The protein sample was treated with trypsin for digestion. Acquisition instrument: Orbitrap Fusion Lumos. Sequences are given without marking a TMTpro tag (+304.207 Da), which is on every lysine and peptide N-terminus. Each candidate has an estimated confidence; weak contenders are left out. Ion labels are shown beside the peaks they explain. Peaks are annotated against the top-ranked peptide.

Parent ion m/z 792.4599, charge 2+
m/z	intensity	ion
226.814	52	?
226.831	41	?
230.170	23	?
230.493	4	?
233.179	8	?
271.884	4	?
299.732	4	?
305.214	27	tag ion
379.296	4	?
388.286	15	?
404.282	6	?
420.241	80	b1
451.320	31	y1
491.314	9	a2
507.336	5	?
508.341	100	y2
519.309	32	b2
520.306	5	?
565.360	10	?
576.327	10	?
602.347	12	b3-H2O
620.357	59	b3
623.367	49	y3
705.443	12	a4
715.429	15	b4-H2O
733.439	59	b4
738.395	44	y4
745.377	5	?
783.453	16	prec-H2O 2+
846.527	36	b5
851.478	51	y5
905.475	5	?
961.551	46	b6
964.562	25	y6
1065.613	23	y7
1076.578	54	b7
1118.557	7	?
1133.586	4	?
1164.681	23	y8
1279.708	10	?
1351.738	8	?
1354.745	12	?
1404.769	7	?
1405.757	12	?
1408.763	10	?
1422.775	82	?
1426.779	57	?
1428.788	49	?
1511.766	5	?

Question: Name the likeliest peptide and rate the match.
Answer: DVTIIDDGK, probability 99%